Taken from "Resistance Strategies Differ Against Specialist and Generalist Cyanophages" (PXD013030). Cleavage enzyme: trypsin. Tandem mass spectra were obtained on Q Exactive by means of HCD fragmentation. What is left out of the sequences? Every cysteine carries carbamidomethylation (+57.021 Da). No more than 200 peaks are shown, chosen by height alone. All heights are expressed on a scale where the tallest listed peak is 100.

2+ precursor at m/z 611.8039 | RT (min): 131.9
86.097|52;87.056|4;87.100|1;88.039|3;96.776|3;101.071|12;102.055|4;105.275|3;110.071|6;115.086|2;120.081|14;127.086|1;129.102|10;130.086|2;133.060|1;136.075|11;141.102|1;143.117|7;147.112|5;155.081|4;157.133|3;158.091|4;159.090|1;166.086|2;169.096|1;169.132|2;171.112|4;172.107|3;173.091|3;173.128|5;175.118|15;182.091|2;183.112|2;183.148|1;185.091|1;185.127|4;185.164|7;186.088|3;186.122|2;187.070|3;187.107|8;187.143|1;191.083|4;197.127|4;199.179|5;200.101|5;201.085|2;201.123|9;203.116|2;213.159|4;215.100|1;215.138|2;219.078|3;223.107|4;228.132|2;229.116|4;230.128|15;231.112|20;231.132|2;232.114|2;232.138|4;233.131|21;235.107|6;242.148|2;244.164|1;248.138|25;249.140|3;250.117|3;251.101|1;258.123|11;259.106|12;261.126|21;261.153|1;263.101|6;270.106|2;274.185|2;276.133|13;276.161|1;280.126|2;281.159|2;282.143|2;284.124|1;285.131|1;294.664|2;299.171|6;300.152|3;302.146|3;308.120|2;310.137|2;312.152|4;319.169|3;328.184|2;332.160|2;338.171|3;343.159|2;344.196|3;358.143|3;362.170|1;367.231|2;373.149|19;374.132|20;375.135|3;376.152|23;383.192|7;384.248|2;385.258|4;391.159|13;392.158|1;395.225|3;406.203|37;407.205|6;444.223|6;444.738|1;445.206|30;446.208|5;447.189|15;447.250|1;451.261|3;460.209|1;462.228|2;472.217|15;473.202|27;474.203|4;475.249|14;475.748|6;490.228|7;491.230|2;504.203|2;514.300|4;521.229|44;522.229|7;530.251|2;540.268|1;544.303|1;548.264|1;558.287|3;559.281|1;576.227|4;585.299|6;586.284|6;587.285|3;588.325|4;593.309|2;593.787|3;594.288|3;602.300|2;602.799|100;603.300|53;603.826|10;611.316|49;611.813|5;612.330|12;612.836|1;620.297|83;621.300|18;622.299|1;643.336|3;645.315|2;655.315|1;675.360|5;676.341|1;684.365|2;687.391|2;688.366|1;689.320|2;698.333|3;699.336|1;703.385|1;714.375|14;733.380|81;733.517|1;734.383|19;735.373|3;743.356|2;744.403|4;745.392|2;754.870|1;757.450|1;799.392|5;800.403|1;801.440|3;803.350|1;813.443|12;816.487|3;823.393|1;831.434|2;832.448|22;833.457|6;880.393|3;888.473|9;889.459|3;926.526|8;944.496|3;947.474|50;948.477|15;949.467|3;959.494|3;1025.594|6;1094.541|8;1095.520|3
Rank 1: QFDVIVDSSGR
Estimated probability: 0.99
Calculated mass: 1221.5990 Da; Intensity explained: 59%; Stretches of unproven order: none
Annotation: 86.097 is Imm-L/I, 87.100 is Imm-L/I 13C, 88.039 is Imm-D, 101.071 is a(1), 120.081 is Imm-F, 158.091 is y(1)-NH3, 175.118 is y(1), 185.164 is internal VI-CO, 187.107 is internal DV-CO, 213.159 is internal VI, 215.100 is internal DV, 232.138 is y(2), 235.107 is internal FD-CO, 248.138 is a(2), 249.140 is a(2) 13C, 258.123 is b(2)-H2O, 259.106 is b(2)-NH3, 263.101 is internal FD, 276.133 is b(2), 302.146 is y(3)-NH3, 319.169 is y(3), 328.184 is internal DVI, 362.170 is internal FDV, 373.149 is b(3)-H2O, 374.132 is b(3)-NH3, 375.135 is b(3)-NH3 13C, 391.159 is b(3), 406.203 is y(4), 407.205 is y(4) 13C, 472.217 is b(4)-H2O, 473.202 is b(4)-NH3, 474.203 is b(4)-NH3 13C, 475.249 is internal FDVI, 490.228 is b(4), 491.230 is b(4) 13C, 504.203 is y(5)-NH3, 521.229 is y(5), 522.229 is y(5) 13C, 585.299 is b(5)-H2O, 586.284 is b(5)-NH3, 587.285 is b(5)-NH3 13C, 602.799 is p-H2O 2+, 603.300 is p-H2O 2+ 13C, 620.297 is y(6), 621.300 is y(6) 13C, 622.299 is y(6) 13C2, 684.365 is b(6)-H2O, 733.380 is y(7), 734.383 is y(7) 13C, 799.392 is b(7)-H2O, 800.403 is b(7)-H2O 13C, 832.448 is y(8), 833.457 is y(8) 13C, 947.474 is y(9), 948.477 is y(9) 13C, 1094.541 is y(10)